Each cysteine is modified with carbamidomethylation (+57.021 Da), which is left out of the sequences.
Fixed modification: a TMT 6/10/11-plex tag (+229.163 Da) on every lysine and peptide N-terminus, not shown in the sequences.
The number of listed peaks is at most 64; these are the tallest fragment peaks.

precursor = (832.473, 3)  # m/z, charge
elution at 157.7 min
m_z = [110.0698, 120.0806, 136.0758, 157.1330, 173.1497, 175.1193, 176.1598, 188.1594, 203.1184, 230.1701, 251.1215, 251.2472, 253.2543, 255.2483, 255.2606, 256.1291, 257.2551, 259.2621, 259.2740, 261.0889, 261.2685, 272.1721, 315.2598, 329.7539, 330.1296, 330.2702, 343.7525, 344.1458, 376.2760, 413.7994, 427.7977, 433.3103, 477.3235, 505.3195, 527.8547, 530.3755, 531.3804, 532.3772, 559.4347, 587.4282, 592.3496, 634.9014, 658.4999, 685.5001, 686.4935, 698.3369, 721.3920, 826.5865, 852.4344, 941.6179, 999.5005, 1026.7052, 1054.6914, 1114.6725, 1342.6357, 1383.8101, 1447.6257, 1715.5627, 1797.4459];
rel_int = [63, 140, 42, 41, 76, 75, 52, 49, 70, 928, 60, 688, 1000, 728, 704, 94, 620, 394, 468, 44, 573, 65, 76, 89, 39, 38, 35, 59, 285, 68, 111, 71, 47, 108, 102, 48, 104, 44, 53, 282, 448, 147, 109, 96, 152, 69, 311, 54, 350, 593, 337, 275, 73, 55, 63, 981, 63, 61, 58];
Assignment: KVPASLVDDIFMESEK (firm, 99%)
Modifications: only the fixed ones | Molecular formula: C104[13C]12H190N21[15N]3O33S | Calculated mass: 2494.3961 Da | Share of listed intensity explained: 47% | Cleavages seen: 14 of 15 | Taxon: Mytilus galloprovincialis | Stretches of unproven order: P3-A4
Peak identities: 1383.8101 b9 | 230.1701 intact tag | 941.6179 b5 | 592.3496 y3 | 852.4344 y5 | 999.5005 y6 | 721.3920 y4 | 376.2760 y1 | 587.4282 b1 | 1026.7052 a6 | 686.4935 b2 | 634.9014 b8(2+) | 120.0806 imm. F | 427.7977 b4(2+) | 658.4999 a2 | 505.3195 y2 | 527.8547 b6(2+) | 256.1291 int. PAS | 1054.6914 b6 | 1342.6357 y9 | 344.1458 int. DDI | 559.4347 a1 | 330.1296 int. VDD | 343.7525 b2(2+)

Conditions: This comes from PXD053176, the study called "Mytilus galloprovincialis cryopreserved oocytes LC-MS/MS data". The sample analysed here came from Mytilus galloprovincialis. Recorded for this sample: material: oocytes; multiplexed conditions: seawater control, DMSO 1.5 M, ethylene glycol 1.5 M, each cryoprotectant with flash freezing or monitored slow freezing; fraction: 5. Protein digestion was performed with trypsin. The experiment used LTQ Orbitrap Elite as its mass spectrometer.